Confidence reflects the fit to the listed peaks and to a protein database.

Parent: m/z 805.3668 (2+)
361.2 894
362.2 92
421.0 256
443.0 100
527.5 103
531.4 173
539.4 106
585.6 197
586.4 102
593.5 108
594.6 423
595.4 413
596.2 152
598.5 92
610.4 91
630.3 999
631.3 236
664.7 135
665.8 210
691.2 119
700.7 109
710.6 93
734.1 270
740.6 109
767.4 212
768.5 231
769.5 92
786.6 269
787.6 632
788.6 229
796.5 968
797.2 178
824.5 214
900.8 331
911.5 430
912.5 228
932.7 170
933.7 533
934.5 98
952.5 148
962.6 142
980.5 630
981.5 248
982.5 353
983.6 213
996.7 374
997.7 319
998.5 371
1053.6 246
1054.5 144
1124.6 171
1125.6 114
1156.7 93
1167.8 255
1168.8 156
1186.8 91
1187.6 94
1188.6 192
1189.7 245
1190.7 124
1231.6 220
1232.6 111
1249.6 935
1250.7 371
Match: EVEGAAAASGHPGDWR
Probability correct: 99%
Mods: none
Molecular formula: C68H100N22O24
Calculated monoisotopic mass: 1608.7281 Da
Precursor error: -5.6 ppm
Intensity explained: 52%
Precursor neutral mass: 1608.719 Da
Fragment ions:
361.2 → y2
362.2 → y2 M+1
527.5 → y10(2+)
539.4 → b6-H2O or b12(2+)
598.5 → y12(2+)
610.4 → b7-H2O
630.3 → y5
631.3 → y5 M+1
767.4 → y6
796.5 → precursor-H2O(2+)
824.5 → y7
911.5 → y8
912.5 → y8 M+1
952.5 → a11
962.6 → b11-H2O
980.5 → b11
981.5 → b11 M+1
982.5 → y9
983.6 → y9 M+1
1053.6 → y10
1054.5 → y10 M+1
1124.6 → y11
1125.6 → y11 M+1
1231.6 → b14-H2O
1232.6 → b14-H2O M+1
1249.6 → b14
1250.7 → b14 M+1

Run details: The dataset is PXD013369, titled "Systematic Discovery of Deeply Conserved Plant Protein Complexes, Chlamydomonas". Origin (species): Chlamydomonas reinhardtii. Sample details: run type: fraction series; strain: UTEX 2337 (cell wall-less); material: whole cells; extract: nuclear extract (CelLytic PN kit); method: size exclusion fractionation (BioSep-SEC-s4000), Orbitrap Fusion; fraction: 34. enzyme=trypsin. MS2 resolution: low (0.5 m/z tolerance).